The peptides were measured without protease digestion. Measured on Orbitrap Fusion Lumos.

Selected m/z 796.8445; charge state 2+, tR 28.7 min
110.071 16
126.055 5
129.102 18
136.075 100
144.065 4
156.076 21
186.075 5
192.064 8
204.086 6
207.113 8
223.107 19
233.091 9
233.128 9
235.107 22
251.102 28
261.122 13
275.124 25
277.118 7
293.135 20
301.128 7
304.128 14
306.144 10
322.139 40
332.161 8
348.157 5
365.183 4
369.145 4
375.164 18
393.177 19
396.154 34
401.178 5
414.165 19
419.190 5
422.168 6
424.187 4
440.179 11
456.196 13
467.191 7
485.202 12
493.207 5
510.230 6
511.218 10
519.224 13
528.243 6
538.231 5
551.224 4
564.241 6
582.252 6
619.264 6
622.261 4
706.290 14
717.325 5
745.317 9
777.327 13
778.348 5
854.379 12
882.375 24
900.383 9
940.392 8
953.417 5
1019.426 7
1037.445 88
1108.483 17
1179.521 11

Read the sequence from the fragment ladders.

Precursor m/z = 796.8445, charge = 2+, neutral mass = 1591.674 Da.

y fragments, read from the C-terminus, starting with one water and one proton (19.018):
y1 156.076: +137.058 = H
y2 293.135: +137.059 = H
y3 456.196: +163.061 = Y
y4 619.264: +163.068 = Y
y5 706.290: +87.026 = S
y6 777.327: +71.037 = A
y7 940.392: +163.065 = Y
y8 1037.445: +97.053 = P
y9 1108.483: +71.038 = A
y10 1179.521: +71.038 = A
From the last y ion to the whole peptide (MH+): 413.16 = a stretch of undetermined residues

Start at 1.007 (a proton) and follow the b series from the N-terminus:
b2 251.102: +250.095 = a gap that may be C + F, or S + Y (this step gives no order)
b3 414.165: +163.063 = Y
b4 485.202: +71.037 = A

Putting the steps together: [250.095 Da]YAAPYASYYHH. This is not a full sequence.

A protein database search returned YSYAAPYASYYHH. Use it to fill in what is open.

The gap of 250.095 is YS, calculated 250.095.
The whole peptide comes to 1591.673 Da, against 1591.674 measured.

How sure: secure, 99%
Matched peaks:
mz,ion
136.075,imm. Y
1037.445,y8
322.139,int SYA
396.154,b3-H2O
251.102,b2
275.124,y2-H2O
235.107,int YA
156.076,y1
293.135,y2
223.107,a2
393.177,int SYAA
414.165,b3
1108.483,y9
110.071,imm. H
304.128,int SYA-H2O
706.290,y5
519.224,y8 2+
456.196,y3
777.327,y6
261.122,int PY
485.202,b4
1179.521,y10
306.144,int YAA
233.128,int PY-CO
233.091,b2-H2O
745.317,int PYASYY
207.113,int YA-CO
332.161,int APY
940.392,y7
301.128,int YH
1019.426,y8-H2O
467.191,b4-H2O
619.264,y4
582.252,int PYASY
419.190,int PYAS
538.231,b5-H2O
551.224,int SYYH